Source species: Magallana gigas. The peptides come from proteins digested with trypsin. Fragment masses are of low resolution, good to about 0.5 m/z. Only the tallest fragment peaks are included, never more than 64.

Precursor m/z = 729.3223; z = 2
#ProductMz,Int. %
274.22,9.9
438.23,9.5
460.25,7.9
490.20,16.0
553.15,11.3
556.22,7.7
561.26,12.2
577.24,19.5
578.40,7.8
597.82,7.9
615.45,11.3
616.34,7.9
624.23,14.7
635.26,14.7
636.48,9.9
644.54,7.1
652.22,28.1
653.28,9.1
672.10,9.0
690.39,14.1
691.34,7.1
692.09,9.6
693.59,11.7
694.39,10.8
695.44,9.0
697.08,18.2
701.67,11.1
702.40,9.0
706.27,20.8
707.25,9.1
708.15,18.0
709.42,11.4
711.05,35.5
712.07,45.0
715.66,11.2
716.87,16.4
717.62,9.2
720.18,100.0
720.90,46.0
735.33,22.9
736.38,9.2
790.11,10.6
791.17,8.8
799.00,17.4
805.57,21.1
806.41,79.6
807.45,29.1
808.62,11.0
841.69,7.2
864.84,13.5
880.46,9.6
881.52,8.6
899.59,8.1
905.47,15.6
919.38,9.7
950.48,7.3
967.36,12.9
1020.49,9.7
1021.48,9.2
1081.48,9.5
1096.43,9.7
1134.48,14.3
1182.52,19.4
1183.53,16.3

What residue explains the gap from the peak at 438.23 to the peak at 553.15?
The gap equals 114.92 and corresponds to aspartate (D), which has a residue mass of 115.03.

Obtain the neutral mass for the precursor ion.
The neutral mass is 1456.630 Da, from (m/z − 1.00728) × 2.

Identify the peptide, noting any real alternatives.
* C(+57.02)YNDVAPFESQK | confident, 99%

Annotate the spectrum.
438.23 (b3), 553.15 (b4), 624.23 (a5), 635.26 (b5-NH3), 652.22 (b5), 653.28 (b5 13C), 706.27 (b6-NH3), 707.25 (b6-NH3 13C), 720.18 (prec-H2O 2+), 735.33 (y6), 736.38 (y6 13C), 806.41 (y7), 807.45 (y7 13C), 905.47 (y8), 950.48 (b8-NH3), 967.36 (b8), 1020.49 (y9), 1096.43 (b9), 1134.48 (y10)